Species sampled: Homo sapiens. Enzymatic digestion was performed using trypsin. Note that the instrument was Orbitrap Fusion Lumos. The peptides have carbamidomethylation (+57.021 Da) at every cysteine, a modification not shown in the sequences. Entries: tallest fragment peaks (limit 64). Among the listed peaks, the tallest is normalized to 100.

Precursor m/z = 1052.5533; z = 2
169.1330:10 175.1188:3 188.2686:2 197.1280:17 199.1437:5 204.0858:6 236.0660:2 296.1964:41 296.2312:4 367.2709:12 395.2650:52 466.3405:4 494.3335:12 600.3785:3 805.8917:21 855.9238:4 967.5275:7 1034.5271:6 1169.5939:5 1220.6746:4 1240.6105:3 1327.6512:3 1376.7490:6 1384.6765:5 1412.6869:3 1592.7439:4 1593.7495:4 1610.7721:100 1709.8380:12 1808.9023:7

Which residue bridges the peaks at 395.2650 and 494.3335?
They sit 99.0685 apart, and that matches valine (V) (residue mass 99.0684).

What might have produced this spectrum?
PVVVVPEGSASDTHEQAILR 99%

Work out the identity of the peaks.
169.1330,a(2)
175.1188,y(1)
197.1280,b(2)
199.1437,internal-VV
296.1964,b(3)
367.2709,a(4)
395.2650,b(4)
466.3405,a(5)
494.3335,b(5)
600.3785,y(5)
805.8917,y(15)²⁺
967.5275,y(8)
1169.5939,y(10)
1240.6105,y(11)
1327.6512,y(12)
1384.6765,y(13)
1592.7439,y(15)-H2O
1593.7495,y(15)-NH3
1610.7721,y(15)
1709.8380,y(16)
1808.9023,y(17)

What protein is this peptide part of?
Dolichyl-diphosphooligosaccharide--protein glycosyltransferase subunit 2 (RPN2, P04844), residues 270 to 289.

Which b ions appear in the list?
b2, b3, b4 and b5.

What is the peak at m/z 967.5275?
The annotation at m/z 967.5275 is y(8), which stands for the last 8 residues (THEQAILR), charge 1+.

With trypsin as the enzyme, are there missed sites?
The peptide contains none.